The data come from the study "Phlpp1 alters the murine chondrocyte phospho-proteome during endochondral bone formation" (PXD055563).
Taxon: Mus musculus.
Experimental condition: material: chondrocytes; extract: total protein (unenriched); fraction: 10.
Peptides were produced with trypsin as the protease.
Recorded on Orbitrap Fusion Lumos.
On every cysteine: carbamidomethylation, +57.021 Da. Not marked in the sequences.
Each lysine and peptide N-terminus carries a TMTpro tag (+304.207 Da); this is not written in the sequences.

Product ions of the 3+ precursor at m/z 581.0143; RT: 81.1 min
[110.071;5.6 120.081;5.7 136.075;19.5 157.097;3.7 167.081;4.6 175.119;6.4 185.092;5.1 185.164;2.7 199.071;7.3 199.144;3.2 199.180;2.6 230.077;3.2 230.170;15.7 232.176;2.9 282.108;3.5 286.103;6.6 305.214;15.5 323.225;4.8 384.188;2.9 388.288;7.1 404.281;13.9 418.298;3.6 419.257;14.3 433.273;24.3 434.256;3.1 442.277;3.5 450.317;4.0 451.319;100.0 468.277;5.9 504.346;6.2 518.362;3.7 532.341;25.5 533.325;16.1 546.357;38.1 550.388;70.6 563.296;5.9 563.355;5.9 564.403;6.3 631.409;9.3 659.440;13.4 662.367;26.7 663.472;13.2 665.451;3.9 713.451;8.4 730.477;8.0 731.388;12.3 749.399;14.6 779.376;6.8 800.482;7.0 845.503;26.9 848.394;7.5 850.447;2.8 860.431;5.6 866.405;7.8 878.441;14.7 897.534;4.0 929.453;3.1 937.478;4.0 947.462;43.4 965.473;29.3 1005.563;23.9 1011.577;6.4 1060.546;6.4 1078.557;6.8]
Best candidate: VEESESLIVK, firm
PTMs: only the fixed ones | Chemical formula: C65[13C]14H135N13[15N]4O25 | Precursor mass error: +2.6 ppm | Bonds covered: 9 of 9 | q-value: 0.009 | Source protein: Obscurin-like protein 1 (Obsl1, D3YYU8) | Species: Mus musculus | Precursor neutral mass: 1740.021 Da | Order not fixed by the main ion series: none
Peak annotations: 451.319 (y1) | 550.388 (y2) | 663.472 (y3) | 404.281 (b1) | 533.325 (b2) | 662.367 (b3) | 749.399 (b4) | 878.441 (b5) | 965.473 (b6) | 1078.557 (b7) | 731.388 (b4-H2O) | 860.431 (b5-H2O) | 947.462 (b6-H2O) | 1060.546 (b7-H2O) | 850.447 (a5) | 937.478 (a6) | 305.214 (cleaved tag)